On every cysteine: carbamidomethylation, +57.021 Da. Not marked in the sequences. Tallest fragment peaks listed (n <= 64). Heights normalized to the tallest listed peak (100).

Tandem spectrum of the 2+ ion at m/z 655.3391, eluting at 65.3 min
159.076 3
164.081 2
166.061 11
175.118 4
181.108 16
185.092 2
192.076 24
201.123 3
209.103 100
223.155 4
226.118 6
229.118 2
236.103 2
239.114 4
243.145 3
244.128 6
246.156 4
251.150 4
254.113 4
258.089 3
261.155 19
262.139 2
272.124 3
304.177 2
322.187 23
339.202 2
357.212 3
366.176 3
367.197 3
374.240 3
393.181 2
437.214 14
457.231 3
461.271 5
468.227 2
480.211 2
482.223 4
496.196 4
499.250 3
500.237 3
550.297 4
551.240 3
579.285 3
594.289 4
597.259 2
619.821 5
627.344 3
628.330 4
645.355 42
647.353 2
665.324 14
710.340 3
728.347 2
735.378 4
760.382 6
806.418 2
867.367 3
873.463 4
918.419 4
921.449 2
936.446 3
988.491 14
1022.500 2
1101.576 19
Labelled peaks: y2 261.155; y3 374.240; y4 461.271; y6 645.355; y7 760.382; y8 873.463; y9 988.491; y10 1101.576; y11++ 619.821; b2 209.103; b3 322.187; b4 437.214; b5 550.297; b6 665.324; b9 936.446; y2-H2O 243.145; y2-NH3 244.128; y3-NH3 357.212; y6-H2O 627.344; y6-NH3 628.330; b3-H2O 304.177; a2 181.108; int(PS) 185.092; int(SI) 201.123; int(HI-CO) 223.155; int(ID) 229.118; int(HI) 251.150; int(PSS-H2O) 254.113; int(PSS) 272.124; int(HID) 366.176; int(IDID) 457.231; int(PSSIN) 499.250
Plausible peptides:
1. AHIDIDPSSINK (almost certain, 99%)
Chemical formula: C56H92N16O20
Calculated mass: 1308.6674 Da
Precursor error: -2.8 ppm
Backbone bonds with an ion: 9 of 11
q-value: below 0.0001
Protein match: Acetolactate synthase (ilvB, Q3V7J4)
Species: Ruegeria pomeroyi
Order not fixed by the main ion series: P7-S8, N11-K12

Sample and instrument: Species in the dataset: Alteromonas macleodii and Ruegeria pomeroyi DSS-3. Sample details: strain: DSS-3; material: cells; medium: acetate. Digestion protease: trypsin. Which instrument? Orbitrap Fusion.